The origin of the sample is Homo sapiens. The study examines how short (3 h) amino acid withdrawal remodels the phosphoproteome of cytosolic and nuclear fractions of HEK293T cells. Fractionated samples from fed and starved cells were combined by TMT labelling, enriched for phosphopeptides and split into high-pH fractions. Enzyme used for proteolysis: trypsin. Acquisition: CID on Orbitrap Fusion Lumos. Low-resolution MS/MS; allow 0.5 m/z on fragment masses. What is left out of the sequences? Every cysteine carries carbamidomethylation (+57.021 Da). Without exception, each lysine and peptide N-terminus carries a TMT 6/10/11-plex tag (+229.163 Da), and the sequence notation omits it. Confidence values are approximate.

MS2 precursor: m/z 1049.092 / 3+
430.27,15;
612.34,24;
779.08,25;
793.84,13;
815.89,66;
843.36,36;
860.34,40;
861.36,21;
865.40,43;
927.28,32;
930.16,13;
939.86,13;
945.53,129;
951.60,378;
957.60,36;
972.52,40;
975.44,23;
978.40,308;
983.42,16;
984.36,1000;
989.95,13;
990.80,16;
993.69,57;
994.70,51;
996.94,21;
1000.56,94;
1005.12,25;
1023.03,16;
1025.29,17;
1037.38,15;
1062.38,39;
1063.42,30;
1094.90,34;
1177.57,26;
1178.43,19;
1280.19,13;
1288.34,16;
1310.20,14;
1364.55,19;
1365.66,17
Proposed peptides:
1) AES(ph)IS(ph)S(ph)DEEVHESVDSDNQQNK, uncertain, 60%
2) AES(ph)IS(ph)SDEEVHES(ph)VDSDNQQNK, outside chance, 10%
3) AES(ph)ISS(ph)DEEVHES(ph)VDSDNQQNK, outside chance, 10%
4) none of these, outside chance, 20%
Too few site-determining ions to place the modification firmly.
Measured neutral mass: 3144.254 Da
Labelled peaks for the leading candidate:
mz,ion
612.34,b4-H3PO4
779.08,b5-H3PO4
860.34,y5
861.36,y5 iso1
975.44,y6
1062.38,y7
1063.42,y7 iso1
1094.90,b17-H3PO4^2
1177.57,y8
1178.43,y8 iso1